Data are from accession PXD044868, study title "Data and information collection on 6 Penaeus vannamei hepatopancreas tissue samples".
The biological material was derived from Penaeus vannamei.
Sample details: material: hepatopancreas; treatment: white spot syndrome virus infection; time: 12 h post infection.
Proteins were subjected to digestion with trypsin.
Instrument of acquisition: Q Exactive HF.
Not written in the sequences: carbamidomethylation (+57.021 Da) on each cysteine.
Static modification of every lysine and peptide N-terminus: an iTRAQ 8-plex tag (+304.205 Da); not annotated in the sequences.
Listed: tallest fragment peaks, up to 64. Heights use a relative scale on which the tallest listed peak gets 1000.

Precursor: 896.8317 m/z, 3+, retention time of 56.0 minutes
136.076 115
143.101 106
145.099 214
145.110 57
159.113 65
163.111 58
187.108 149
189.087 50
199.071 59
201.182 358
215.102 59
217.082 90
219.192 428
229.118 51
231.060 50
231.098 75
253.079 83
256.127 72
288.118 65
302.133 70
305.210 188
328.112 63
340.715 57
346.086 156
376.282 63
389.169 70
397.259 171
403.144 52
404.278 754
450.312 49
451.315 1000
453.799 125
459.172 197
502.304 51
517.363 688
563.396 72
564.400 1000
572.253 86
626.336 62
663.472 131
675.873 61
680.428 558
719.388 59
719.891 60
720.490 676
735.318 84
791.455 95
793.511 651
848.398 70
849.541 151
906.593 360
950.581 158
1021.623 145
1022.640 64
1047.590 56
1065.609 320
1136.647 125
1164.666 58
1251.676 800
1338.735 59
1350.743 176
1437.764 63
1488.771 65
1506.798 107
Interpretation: VIYLLDDDVSSVDTEGVLK, almost certain, 99%
Mods: only the fixed ones | Formula: C106[13C]14H198N26[15N]2O40 | Monoisotopic mass: 2687.4731 Da | Error: +0.1 ppm | Share of listed intensity explained: 78% | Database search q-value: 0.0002 | Neutral mass: 2687.473 Da
What each peak is:
* 451.315 = y1
* 564.400 = y2
* 1251.676 = b8
* 404.278 = b1
* 517.363 = b2
* 720.490 = y4
* 793.511 = b4
* 680.428 = b3
* 906.593 = b5
* 1065.609 = y7
* 459.172 = int. LDDD
* 305.210 = cleaved tag
* 1350.743 = b9
* 950.581 = y6
* 346.086 = int. DDD
* 849.541 = y5
* 187.108 = int. VS
* 1021.623 = b6
* 663.472 = y3
* 1136.647 = b7
* 136.076 = Imm-Y
* 1506.798 = b11-18
* 217.082 = int. DT
* 231.098 = int. TE
* 302.133 = int. DVS
* 288.118 = int. TEG
* 159.113 = int. VS-28
* 376.282 = a1
* 1437.764 = b10
* 199.071 = int. DT-18
* 1338.735 = y10
* 215.102 = int. DV
* 1164.666 = y8
* 1047.590 = y7-18
* 403.144 = int. DTEG
* 229.118 = int. LD
* 189.087 = int. DT-28
* 231.060 = int. DD